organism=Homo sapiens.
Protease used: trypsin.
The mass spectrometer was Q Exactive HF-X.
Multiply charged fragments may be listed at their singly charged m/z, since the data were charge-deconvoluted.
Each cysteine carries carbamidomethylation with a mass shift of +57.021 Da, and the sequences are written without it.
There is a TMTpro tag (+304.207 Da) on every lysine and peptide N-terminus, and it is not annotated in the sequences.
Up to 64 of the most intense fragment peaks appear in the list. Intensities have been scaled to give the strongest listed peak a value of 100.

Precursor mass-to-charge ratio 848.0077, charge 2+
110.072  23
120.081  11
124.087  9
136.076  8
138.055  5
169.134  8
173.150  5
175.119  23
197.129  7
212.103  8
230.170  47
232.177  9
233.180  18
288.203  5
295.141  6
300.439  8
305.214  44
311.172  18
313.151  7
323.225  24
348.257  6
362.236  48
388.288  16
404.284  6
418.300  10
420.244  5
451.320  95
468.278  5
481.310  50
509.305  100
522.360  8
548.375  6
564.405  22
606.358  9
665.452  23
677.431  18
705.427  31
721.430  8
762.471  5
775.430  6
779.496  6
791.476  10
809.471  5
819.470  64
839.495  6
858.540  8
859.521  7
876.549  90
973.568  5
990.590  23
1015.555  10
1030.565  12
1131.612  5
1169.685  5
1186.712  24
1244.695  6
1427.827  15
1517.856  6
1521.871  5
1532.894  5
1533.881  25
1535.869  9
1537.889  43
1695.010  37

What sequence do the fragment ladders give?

The precursor has m/z 848.0077 and charge 2+, which gives a neutral mass of 1694.001 Da.

In the y series, reading runs from the C-terminus and begins at water plus a proton (19.018):
y1 451.320: +432.302 = K(+304.21)
y2 564.405: +113.085 = L/I
y3 665.452: +101.047 = T
y4 779.496: +114.044 = N
y5 876.549: +97.053 = P
y6 990.590: +114.041 = N
y8 1186.712: +196.122 = possibly P + V (order not shown)
MH+ minus the last y ion: 508.30 = possibly F + G, after taking off the terminal +304.21 (order not shown)

b-ion ladder, read starting at the N-terminus, from a single proton (1.007):
b1 362.236: +361.229 = G with the terminal +304.21
b2 509.305: +147.069 = F
b3 606.358: +97.053 = P
b4 705.427: +99.069 = V
b5 819.470: +114.043 = N
b7 1030.565: +211.095 = possibly N + P (order not shown)
b8 1131.612: +101.047 = T
b9 1244.695: +113.083 = L/I
MH+ - H2O - last b ion: 432.30 = K(+304.21)

The matched sequence, GFPVNPNTLK, has a theoretical mass of 1694.001 Da. The mass differences alone cannot distinguish L from I.

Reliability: 0.99
Fragment ions: b2 (509.305), y1 (451.320), y5 (876.549), b5 (819.470), a2 (481.310), b1 (362.236), whole tag (305.214), parent (1695.010), b4 (705.427), y8 (1186.712), y6 (990.590), y3 (665.452), y2 (564.405), int PVN (311.172), a4 (677.431), b7 (1030.565), immonium F (120.081), a5 (791.476), b3 (606.358), y5-H2O (858.540), int NP (212.103), int PV-CO (169.134), int PV (197.129), int PNT (313.151), y5-NH3 (859.521), y4 (779.496), int PNT-H2O (295.141), b9 (1244.695), parent-NH3++ (839.495), y6-NH3 (973.568), b8 (1131.612), y4-NH3 (762.471), y8-NH3 (1169.685)